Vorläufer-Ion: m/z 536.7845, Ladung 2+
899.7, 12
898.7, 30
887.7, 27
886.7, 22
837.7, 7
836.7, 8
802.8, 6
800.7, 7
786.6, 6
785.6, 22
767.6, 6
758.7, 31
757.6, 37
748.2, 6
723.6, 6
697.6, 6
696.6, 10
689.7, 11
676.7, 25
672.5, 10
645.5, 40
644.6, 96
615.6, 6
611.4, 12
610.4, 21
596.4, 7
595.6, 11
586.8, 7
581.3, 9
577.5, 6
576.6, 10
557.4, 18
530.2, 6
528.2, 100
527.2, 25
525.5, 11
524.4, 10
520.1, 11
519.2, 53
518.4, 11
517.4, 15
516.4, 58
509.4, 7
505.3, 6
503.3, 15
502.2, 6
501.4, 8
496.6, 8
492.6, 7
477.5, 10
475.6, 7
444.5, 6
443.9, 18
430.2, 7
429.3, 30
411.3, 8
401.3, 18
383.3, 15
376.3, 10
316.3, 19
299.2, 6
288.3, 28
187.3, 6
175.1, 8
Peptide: ADELQDIIR, 0.99
PTMs: none
Monoisotopic mass: 1071.5560 Da
Precursor mass error: -1.5 ppm
Intensity explained: 57%
Bond coverage: 8 of 8
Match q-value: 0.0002
Precursor neutral mass: 1071.554 Da
Order not shown by the fragments: none
Annotated peaks:
- 175.1: y1 +R
- 401.3: y3 +II
- 516.4: y4 +D
- 644.6: y5 +Q
- 757.6: y6 +L
- 886.7: y7 +E
- 443.9: y7 2+
- 501.4: y8 2+ +D
- 187.3: b2 +AD
- 316.3: b3 +E
- 429.3: b4 +L
- 557.4: b5 +Q
- 672.5: b6 +D
- 785.6: b7 +I
- 898.7: b8 +I
- 411.3: b4-H2O
- 767.6: b7-H2O
- 288.3: y2 or a3
- 528.2: parent-H2O 2+
- 430.2: b4 13C
- 517.4: y4 13C
- 645.5: y5 13C
- 786.6: b7 13C
- 899.7: b8 13C

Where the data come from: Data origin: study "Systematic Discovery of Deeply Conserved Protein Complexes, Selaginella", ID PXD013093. Species of origin: Selaginella moellendorffii. The protease here was trypsin. Measurements were performed with Orbitrap Fusion Lumos as the instrument. Fragment m/z values are accurate only to about 0.5.